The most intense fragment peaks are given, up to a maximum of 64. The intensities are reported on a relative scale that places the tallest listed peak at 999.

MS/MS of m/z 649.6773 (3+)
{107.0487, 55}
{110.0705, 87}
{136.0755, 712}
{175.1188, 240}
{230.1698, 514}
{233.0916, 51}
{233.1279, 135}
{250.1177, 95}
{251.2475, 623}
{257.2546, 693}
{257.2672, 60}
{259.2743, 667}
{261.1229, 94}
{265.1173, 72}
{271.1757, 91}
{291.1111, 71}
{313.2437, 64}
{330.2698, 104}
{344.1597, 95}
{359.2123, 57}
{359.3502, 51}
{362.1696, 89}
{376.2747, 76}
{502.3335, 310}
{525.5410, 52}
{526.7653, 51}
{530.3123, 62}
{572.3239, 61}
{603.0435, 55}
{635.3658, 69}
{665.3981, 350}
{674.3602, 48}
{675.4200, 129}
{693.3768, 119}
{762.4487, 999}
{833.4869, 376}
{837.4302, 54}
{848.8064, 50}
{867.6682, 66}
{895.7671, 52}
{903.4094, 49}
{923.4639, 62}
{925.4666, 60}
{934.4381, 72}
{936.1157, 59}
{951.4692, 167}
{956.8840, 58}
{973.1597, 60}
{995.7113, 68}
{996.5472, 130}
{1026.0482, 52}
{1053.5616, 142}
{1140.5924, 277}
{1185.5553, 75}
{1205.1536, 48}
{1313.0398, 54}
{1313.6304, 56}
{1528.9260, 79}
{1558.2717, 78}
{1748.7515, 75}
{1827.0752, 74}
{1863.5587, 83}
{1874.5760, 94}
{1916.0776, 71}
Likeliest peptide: NYK[+229.1629]GDSGYAPYTILR, probability 0.99
Chemical formula: C86[13C]4H136N21[15N]O26 | Calculated mass: 1946.0101 Da | Precursor mass error: +0.0 ppm | Intensity explained: 54% | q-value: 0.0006 | Protein match: Epidermal growth factor receptor kinase substrate 8 (MGAL_10B049922, A0A8B6GM96) | Protein positions: 602-616 | Organism: Mytilus galloprovincialis | Residues whose order the peaks leave open: N1-K3, G4-D5, T12-L14
Assigned peaks: 136.0755 (imm Y), 175.1188 (y1+), 230.1698 (cleaved tag), 233.1279 (int. PY-CO), 250.1177 (a2+), 261.1229 (int. PY), 265.1173 (int. YT), 271.1757 (y2-NH3+), 344.1597 (int. PYT-H2O), 362.1696 (int. PYT), 502.3335 (y4+), 530.3123 (int. K[+229.1629]GD), 635.3658 (b3+), 665.3981 (y5+), 693.3768 (int. YK[+229.1629]GD), 762.4487 (y6+), 833.4869 (y7+), 934.4381 (b7-NH3+), 951.4692 (b7+), 996.5472 (y8+), 1053.5616 (y9+), 1140.5924 (y10+), 1185.5553 (b9+)

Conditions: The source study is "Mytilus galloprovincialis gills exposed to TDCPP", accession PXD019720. The biological material was derived from Mytilus galloprovincialis. Recorded for this sample: run type: fraction series; material: gills; mixed conditions: control, solvent control (acetone) and TDCPP 10 µg/L at 7 and 28 days; extract: high pH reversed-phase peptide fraction; fraction: fraction 4. The digesting enzyme was trypsin. The mass spectrometer was LTQ Orbitrap Elite.